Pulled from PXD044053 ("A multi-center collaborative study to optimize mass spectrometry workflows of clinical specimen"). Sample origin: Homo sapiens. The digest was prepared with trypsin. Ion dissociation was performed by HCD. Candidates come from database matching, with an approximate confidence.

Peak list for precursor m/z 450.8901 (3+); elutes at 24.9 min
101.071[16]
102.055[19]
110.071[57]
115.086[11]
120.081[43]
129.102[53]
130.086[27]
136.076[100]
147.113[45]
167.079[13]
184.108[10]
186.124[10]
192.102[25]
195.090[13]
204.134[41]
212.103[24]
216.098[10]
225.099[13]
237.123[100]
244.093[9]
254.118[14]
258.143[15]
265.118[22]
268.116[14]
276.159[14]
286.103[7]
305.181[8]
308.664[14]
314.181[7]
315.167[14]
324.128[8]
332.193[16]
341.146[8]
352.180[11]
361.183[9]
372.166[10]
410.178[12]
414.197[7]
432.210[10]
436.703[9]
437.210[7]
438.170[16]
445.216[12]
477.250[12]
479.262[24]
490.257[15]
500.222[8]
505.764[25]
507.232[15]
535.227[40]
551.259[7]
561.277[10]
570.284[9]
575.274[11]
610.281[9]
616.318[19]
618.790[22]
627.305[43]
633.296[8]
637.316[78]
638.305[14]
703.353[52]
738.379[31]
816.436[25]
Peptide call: PNEGHISHFQGK (confident, 99%)
Formula: C59H87N19O18; Error: +0.6 ppm; Explained intensity: 59%; Bond coverage: 11 of 11; Source protein: Neural cell adhesion molecule L1-like protein (CHL1, O00533); Organism: Homo sapiens; Neutral mass: 1349.648 Da
Ions assigned: 101.071 -> imm. Q | 102.055 -> imm. E | 110.071 -> imm. H | 120.081 -> imm. F | 129.102 -> y1-H2O | 130.086 -> y1-NH3 | 147.113 -> y1 | 184.108 -> a2 | 186.124 -> y2-H2O | 204.134 -> y2 | 212.103 -> b2 | 216.098 -> int NE-CO | 225.099 -> int SH | 244.093 -> int NE | 268.116 -> b5 2+ | 308.664 -> y5 2+ | 314.181 -> y3-H2O | 315.167 -> y3-NH3 | 324.128 -> int EGH | 332.193 -> y3 | 341.146 -> b3 | 352.180 -> y6 2+ | 372.166 -> int SHF | 436.703 -> b8 2+ | 438.170 -> int NEGH | 445.216 -> precursor-NH3 3+ | 477.250 -> y8 2+ | 479.262 -> y4 | 500.222 -> int SHFQ | 505.764 -> y9 2+ | 507.232 -> a5 | 535.227 -> b5 | 561.277 -> y10-H2O 2+ | 570.284 -> y10 2+ | 616.318 -> y5 | 618.790 -> y11-NH3 2+ | 627.305 -> y11 2+ | 703.353 -> y6 | 816.436 -> y7